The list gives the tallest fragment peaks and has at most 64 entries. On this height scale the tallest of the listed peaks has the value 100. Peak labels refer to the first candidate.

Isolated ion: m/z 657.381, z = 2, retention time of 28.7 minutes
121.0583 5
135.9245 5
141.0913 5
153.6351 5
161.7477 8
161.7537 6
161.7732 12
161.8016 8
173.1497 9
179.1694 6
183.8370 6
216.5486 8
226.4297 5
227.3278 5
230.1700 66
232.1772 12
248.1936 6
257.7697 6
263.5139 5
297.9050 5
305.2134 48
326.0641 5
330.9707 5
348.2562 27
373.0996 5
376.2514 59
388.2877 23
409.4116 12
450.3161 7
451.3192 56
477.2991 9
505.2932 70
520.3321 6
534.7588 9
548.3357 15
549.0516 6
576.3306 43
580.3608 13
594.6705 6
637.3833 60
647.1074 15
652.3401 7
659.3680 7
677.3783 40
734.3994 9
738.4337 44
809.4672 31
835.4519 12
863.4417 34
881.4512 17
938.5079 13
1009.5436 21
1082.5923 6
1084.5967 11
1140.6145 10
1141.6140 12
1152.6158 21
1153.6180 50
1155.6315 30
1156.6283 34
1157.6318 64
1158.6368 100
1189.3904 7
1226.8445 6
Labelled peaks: y1 +K[+304.2071] at 451.3192; y2 +E at 580.3608; y3 +G at 637.3833; y4 +T at 738.4337; y5 +A at 809.4672; y6 +E at 938.5079; b1 +[+304.2071]-A at 376.2514; b2 +E at 505.2932; b3 +A at 576.3306; b4 +T at 677.3783; b5 +G at 734.3994; b6 +E at 863.4417; b4-H2O at 659.3680; a1 at 348.2562; a2 at 477.2991; a3 at 548.3357; a6 at 835.4519; intact tag at 305.2134
Plausible peptides:
* [+304.2071]-AEATGEK[+304.2071] [99%]
Modified residues: a TMTpro tag on the N-terminus and a TMTpro tag on K7; Molecular formula: C44[13C]14H98N10[15N]4O19; Matched intensity: 46%; Backbone bonds with an ion: 6 of 6; Protein match: High mobility group protein HMGI-C (HMGA2, P52926); Species: Homo sapiens; Neutral mass: 1312.747 Da; Residues the ladder does not order: none

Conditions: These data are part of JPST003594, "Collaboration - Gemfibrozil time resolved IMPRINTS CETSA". The analysed material came from Homo sapiens. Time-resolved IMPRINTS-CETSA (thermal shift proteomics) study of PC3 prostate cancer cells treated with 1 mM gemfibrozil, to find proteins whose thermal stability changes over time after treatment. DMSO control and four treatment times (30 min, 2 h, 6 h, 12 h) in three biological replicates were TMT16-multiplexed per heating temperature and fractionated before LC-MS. Recorded for this sample: strain: PC3; fraction: 5. Proteins were proteolysed with trypsin. Recorded with HCD fragmentation (instrument: Q Exactive).